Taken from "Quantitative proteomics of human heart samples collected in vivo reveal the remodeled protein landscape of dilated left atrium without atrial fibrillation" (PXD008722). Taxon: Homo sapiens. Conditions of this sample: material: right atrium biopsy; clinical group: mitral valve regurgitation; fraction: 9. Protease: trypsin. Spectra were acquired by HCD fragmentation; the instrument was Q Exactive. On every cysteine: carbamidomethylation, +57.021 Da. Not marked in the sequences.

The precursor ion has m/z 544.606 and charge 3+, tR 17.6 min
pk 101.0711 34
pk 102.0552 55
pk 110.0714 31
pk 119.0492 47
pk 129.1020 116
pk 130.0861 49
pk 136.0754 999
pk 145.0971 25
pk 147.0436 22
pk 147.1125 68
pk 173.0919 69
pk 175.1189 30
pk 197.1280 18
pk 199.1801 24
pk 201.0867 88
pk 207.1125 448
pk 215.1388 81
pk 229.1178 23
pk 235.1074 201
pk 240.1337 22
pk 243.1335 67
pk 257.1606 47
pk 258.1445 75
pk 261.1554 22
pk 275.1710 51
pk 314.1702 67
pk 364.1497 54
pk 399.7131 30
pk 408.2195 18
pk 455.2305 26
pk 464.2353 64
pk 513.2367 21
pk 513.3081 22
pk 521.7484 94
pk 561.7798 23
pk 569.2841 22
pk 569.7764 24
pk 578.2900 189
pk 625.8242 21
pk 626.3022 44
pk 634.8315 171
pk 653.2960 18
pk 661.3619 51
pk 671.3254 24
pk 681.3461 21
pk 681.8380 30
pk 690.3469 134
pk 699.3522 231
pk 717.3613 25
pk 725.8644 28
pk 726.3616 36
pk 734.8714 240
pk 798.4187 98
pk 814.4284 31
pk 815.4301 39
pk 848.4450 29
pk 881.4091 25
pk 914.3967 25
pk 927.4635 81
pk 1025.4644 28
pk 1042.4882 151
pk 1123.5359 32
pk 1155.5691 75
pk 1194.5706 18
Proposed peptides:
#1 YAELLDEHRTEQK 99%
Formula: C70H110N20O25
Monoisotopic mass: 1630.7951 Da
Share of listed intensity explained: 87%
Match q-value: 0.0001
Protein match: Beta-taxilin (TXLNB, Q8N3L3)
Protein's organism: Homo sapiens
Observed mass: 1630.796 Da
Residues whose order the peaks leave open: R9-E11
Fragment ions: 147.1125 y(1), 275.1710 y(2), 661.3619 y(5), 798.4187 y(6), 399.7131 y(6)²⁺, 927.4635 y(7), 464.2353 y(7)²⁺, 1042.4882 y(8), 521.7484 y(8)²⁺, 1155.5691 y(9), 578.2900 y(9)²⁺, 634.8315 y(10)²⁺, 699.3522 y(11)²⁺, 734.8714 y(12)²⁺, 235.1074 b(2), 364.1497 b(3), 129.1020 y(1)-H2O, 130.0861 y(1)-NH3, 257.1606 y(2)-H2O, 258.1445 y(2)-NH3, 455.2305 y(7)-H2O²⁺, 1025.4644 y(8)-NH3, 513.2367 y(8)-NH3²⁺, 569.2841 y(9)-H2O²⁺, 569.7764 y(9)-NH3²⁺, 625.8242 y(10)-H2O²⁺, 690.3469 y(11)-H2O²⁺, 725.8644 y(12)-H2O²⁺, 726.3616 y(12)-NH3²⁺, 207.1125 a(2), 173.0919 int(AE-CO), 201.0867 int(AE), 215.1388 int(EL-CO), 229.1178 int(LD), 243.1335 int(EL), 314.1702 int(AEL), 101.0711 Q immonium, 102.0552 E immonium, 110.0714 H immonium, 136.0754 Y immonium